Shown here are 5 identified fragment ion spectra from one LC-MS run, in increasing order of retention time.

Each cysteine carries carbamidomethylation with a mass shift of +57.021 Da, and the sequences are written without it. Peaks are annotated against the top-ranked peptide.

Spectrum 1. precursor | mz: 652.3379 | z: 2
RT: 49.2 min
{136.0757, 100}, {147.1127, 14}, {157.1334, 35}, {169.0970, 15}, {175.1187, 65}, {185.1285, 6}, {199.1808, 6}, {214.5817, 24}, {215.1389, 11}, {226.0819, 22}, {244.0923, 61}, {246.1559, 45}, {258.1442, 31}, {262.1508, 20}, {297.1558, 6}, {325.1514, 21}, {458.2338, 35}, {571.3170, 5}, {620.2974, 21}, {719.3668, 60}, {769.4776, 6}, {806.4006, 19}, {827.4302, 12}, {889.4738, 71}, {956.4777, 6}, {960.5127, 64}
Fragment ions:
- 175.1187: y1 +R
- 620.2974: y6
- 719.3668: y7 +V
- 889.4738: y9 +GI
- 960.5127: y10 +A
- 244.0923: b2 +EN
- 226.0819: b2-H2O
- 325.1514: b3-H2O
What it could be: {"ENVAGIVTETGGR via the M+1 peak": "99%"}
Bonds covered: 6 of 12

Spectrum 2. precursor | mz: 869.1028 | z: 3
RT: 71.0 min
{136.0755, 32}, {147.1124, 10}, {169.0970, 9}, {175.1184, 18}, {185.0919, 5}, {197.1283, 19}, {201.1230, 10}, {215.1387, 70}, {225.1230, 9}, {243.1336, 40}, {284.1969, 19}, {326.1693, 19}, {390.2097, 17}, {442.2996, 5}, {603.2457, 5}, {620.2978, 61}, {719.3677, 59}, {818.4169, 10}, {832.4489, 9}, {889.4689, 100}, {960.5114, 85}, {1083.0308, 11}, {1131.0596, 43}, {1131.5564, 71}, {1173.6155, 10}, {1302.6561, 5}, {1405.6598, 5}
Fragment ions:
- 175.1184: y1 +R
- 390.2097: y4 +TGG
- 620.2978: y6 +TE
- 719.3677: y7 +V
- 832.4489: y8 +I
- 889.4689: y9 +G
- 960.5114: y10 +A
- 1173.6155: y12 +NV
- 1302.6561: y13 +E
- 1131.0596: y22++
- 243.1336: b2 +EL
- 225.1230: b2-H2O
- 326.1693: b3-H2O
- 215.1387: a2
- 185.0919: int. PS
- 201.1230: int. VT
- 603.2457: int. PSMTAD
- 1131.5564: y22++ isotope
What it could be: {"ELTPSMTADIDKENVAGIVTETGGR via the M+1 peak": "90%"}
Bonds covered: 11 of 24

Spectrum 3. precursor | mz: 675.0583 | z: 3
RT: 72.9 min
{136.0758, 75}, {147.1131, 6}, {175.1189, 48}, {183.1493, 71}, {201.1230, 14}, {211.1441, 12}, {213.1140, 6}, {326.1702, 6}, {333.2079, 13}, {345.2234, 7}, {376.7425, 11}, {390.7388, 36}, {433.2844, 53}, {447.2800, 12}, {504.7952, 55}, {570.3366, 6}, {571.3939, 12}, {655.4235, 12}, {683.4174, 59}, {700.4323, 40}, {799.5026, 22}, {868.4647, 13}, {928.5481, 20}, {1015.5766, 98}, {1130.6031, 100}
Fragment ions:
- 175.1189: y1 +R
- 345.2234: y3 +GI
- 571.3939: y5 +IL
- 700.4323: y6 +E
- 799.5026: y7 +V
- 928.5481: y8 +E
- 1015.5766: y9 +S
- 1130.6031: y10 +N[+0.9840]
- 570.3366: b5
- 683.4174: b6 +L
- 390.7388: b7++ +P
- 447.2800: b8++ +I
- 504.7952: b9++ +N[+0.9840]
- 333.2079: b6-H2O++
- 201.1230: a2
- 655.4235: a6
- 183.1493: int. LP-CO
- 211.1441: int. LP
- 326.1702: int. PIN[+0.9840]
What it could be: {"VERGKLPIN[+0.9840]SEVEILGIR": "99%"}
Bonds covered: 11 of 17

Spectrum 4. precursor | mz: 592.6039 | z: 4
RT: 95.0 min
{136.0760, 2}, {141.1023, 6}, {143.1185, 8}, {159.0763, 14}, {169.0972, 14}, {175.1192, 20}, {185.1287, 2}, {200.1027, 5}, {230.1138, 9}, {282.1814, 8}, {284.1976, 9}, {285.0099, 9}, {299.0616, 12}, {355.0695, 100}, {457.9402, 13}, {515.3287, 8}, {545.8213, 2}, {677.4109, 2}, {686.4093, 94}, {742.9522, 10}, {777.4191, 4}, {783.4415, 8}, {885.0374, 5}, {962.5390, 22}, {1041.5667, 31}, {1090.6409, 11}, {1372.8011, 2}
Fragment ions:
- 175.1192: y1 +R
- 515.3287: y5
- 777.4191: y7 +FD
- 962.5390: y9 +GK
- 1090.6409: y10 +K
- 545.8213: y10++
- 686.4093: y13++ +PAL
- 457.9402: y13+++
- 742.9522: y14++ +L
- 159.0763: b2 +TG
- 230.1138: b3 +A
- 783.4415: b9
- 677.4109: y13-H2O++
- 141.1023: int. PA-CO
- 169.0972: int. PA
- 185.1287: int. AL
- 200.1027: int. AQ
- 282.1814: int. LPA
- 284.1976: int. VAL
What it could be: {"TGAAQAVALVLPALKGKFDGLAVR via the M+1 peak": "90%"}
Bonds covered: 10 of 23

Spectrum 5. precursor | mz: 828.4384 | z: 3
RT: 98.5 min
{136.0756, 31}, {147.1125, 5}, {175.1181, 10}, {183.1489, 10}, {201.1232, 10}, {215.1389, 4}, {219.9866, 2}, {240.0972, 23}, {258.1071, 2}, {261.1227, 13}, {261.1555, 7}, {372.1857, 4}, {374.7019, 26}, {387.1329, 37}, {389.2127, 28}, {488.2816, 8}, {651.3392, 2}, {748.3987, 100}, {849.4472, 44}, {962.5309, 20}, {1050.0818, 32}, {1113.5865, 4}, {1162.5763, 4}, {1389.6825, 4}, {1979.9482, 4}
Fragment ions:
- 147.1125: y1 +K
- 261.1555: y3 +GG
- 389.2127: y4 +Q
- 488.2816: y5 +V
- 651.3392: y6 +Y
- 748.3987: y7 +P
- 374.7019: y7++
- 849.4472: y8 +T
- 962.5309: y9 +L
- 258.1071: b2 +EQ
- 372.1857: y4-NH3
- 240.0972: b2-H2O
- 387.1329: b3-H2O
- 1389.6825: b12-H2O
- 215.1389: int. LT
- 261.1227: int. PY
- 136.0756: imm. Y
What it could be: {"EQM[+15.9949]FETGIKVIDLLTPYVQGGK via the M+1 peak": "90%"}
Bonds covered: 9 of 21

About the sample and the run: Protein digestion was performed with trypsin. MS instrument: Q Exactive.